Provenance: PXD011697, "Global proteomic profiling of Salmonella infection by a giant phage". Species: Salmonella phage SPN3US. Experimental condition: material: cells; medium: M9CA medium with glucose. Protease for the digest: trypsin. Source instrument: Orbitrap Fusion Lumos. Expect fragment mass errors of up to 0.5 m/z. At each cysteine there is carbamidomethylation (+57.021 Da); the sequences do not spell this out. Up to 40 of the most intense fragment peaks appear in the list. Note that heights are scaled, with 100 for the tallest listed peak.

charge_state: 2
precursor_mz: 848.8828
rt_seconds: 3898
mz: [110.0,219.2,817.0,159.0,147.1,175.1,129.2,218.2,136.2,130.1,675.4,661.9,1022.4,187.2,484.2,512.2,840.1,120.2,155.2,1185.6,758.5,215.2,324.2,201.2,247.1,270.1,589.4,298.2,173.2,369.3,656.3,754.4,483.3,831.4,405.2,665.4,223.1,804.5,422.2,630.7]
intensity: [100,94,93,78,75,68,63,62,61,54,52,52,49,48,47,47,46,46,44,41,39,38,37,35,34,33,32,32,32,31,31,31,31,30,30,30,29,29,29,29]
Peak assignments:
  147.1 y1 +K
  218.2 y2 +A
  422.2 y4 +GF
  665.4 y6 +EN
  1022.4 y9 +ELD
  1185.6 y10 +Y
  661.9 y11^2 +H
  512.2 b4
  675.4 b5 +Y
  804.5 b6 +E
  129.2 y1-H2O
  405.2 y4-NH3
  840.1 prec-H2O^2
  110.0 imm H
  120.2 imm F
  136.2 imm Y
  159.0 imm W
Putative peptide: TSWHYELDENGFAK, probability 99%
Elemental formula: C77H105N19O25; Theoretical neutral mass: 1695.7529 Da; Error: -1.1 ppm; Matched intensity: 48%; Neutral mass: 1695.751 Da; Residues the ladder does not order: T1-W3, L7-D8, E9-N10, G11-F12